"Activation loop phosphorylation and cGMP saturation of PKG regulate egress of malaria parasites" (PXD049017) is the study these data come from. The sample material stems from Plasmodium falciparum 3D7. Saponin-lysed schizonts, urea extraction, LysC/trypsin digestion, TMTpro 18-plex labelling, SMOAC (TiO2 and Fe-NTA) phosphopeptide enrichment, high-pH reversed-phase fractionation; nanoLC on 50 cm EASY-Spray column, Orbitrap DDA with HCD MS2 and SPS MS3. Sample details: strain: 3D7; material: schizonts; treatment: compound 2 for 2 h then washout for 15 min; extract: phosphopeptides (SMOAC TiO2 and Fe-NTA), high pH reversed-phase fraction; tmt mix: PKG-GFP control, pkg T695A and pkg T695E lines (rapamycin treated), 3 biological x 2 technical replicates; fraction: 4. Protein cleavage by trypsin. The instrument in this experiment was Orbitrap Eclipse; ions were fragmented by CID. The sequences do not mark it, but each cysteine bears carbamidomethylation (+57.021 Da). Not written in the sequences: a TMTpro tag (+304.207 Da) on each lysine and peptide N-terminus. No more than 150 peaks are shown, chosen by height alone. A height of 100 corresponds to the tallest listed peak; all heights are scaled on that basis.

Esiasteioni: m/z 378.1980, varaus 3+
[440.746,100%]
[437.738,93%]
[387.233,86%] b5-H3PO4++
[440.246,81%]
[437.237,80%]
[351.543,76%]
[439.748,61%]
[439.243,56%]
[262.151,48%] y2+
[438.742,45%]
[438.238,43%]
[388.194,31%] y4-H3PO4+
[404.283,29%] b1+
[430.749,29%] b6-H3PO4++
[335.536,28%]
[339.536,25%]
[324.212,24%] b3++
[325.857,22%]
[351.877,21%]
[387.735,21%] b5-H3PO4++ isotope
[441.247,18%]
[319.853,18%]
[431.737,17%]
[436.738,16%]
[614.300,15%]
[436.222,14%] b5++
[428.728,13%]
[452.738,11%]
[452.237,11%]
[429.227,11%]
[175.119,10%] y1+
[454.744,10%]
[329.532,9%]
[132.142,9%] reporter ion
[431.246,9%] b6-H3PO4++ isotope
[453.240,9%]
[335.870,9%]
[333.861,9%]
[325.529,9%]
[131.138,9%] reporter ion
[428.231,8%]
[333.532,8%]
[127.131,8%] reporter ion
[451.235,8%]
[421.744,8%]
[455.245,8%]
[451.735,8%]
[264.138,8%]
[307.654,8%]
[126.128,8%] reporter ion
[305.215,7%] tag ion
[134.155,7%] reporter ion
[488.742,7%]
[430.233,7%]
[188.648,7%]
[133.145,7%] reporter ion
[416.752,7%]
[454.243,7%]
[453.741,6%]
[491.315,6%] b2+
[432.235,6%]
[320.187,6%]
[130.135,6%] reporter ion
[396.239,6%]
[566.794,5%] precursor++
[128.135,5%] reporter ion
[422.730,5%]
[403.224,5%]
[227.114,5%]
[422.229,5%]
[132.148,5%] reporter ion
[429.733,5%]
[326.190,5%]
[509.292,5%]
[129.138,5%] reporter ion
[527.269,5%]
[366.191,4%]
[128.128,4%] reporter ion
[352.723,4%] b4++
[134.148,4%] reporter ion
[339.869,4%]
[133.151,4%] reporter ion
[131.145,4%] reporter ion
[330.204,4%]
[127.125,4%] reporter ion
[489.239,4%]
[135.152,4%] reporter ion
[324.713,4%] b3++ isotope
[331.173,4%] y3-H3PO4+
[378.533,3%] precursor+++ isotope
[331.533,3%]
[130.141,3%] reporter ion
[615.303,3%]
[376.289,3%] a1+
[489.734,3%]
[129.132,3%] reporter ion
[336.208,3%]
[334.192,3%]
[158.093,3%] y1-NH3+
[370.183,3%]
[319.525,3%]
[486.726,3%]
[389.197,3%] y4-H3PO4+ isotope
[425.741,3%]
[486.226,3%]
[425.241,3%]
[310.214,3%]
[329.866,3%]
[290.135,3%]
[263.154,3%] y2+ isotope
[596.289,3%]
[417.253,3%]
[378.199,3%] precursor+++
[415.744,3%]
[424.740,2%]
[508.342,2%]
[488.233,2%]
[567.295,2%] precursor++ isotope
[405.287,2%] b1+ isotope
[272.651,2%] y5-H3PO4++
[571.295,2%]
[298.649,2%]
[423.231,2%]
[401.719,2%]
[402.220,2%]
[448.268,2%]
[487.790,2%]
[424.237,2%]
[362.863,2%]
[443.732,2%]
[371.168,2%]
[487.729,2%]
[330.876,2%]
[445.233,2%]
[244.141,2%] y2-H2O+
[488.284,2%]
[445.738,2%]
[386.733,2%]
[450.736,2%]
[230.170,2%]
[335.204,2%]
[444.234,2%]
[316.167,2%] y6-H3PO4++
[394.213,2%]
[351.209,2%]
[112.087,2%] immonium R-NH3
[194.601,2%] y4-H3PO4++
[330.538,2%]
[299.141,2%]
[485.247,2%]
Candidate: VSRGS[+79.9663]SR (confident)
Mods: phosphorylation on S5
Precursor mass error: -0.0 ppm
Matched intensity: 28%
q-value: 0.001
Source protein: RNA-binding protein, putative (PF3D7_1110400, Q8IIQ7)
Organism: Plasmodium falciparum
Stretches of unproven order: none